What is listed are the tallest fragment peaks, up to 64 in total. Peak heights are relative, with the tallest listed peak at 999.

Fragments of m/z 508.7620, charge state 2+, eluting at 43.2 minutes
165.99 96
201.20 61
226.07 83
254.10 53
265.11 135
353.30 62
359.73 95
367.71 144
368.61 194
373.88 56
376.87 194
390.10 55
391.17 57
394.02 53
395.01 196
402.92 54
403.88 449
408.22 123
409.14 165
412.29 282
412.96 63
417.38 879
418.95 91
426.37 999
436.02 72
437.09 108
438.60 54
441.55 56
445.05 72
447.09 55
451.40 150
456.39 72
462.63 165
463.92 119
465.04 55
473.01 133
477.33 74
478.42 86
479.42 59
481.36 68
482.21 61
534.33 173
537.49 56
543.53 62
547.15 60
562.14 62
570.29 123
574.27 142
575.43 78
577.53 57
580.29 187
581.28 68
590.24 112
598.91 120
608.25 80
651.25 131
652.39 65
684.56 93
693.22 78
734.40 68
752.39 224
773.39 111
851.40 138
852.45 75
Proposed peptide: DKAQHATVF (99%)
Modified residues: none
Elemental formula: C45H69N13O14
Calculated monoisotopic mass: 1015.5087 Da
Mass error: +0.7 ppm
Share of listed intensity explained: 46%
Backbone bonds with an ion: 7 of 8
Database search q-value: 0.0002
Ion assignments:
165.99 96 y1
201.20 61 n/a
226.07 83 b2-H2O
254.10 53 n/a
265.11 135 y2
353.30 62 n/a
359.73 95 n/a
367.71 144 n/a
368.61 194 n/a
373.88 56 n/a
376.87 194 b7(2+)
390.10 55 n/a
391.17 57 n/a
394.02 53 n/a
395.01 196 n/a
402.92 54 n/a
403.88 449 n/a
408.22 123 n/a
409.14 165 n/a
412.29 282 n/a
412.96 63 n/a
417.38 879 b8-H2O(2+)
418.95 91 n/a
426.37 999 b8(2+)
436.02 72 n/a
437.09 108 y4
438.60 54 n/a
441.55 56 n/a
445.05 72 n/a
447.09 55 n/a
451.40 150 y8(2+)
456.39 72 n/a
462.63 165 n/a
463.92 119 n/a
465.04 55 n/a
473.01 133 n/a
477.33 74 n/a
478.42 86 n/a
479.42 59 n/a
481.36 68 n/a
482.21 61 n/a
534.33 173 n/a
537.49 56 n/a
543.53 62 n/a
547.15 60 n/a
562.14 62 n/a
570.29 123 n/a
574.27 142 y5
575.43 78 n/a
577.53 57 n/a
580.29 187 b5
581.28 68 b5 iso1
590.24 112 n/a
598.91 120 n/a
608.25 80 n/a
651.25 131 b6
652.39 65 b6 iso1
684.56 93 n/a
693.22 78 n/a
734.40 68 b7-H2O
752.39 224 b7
773.39 111 y7
851.40 138 b8
852.45 75 b8 iso1

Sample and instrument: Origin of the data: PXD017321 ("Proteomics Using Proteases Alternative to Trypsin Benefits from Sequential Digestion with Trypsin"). Taxon: Schizosaccharomyces pombe OY26. Recorded for this sample: strain: oy26; material: whole cell lysate; extract: in-gel digest with AspN. Digestion enzyme: Asp-N. Precursors were fragmented using CID; instrument: LTQ Orbitrap Elite. Fragment masses are of low resolution, good to about 0.5 m/z.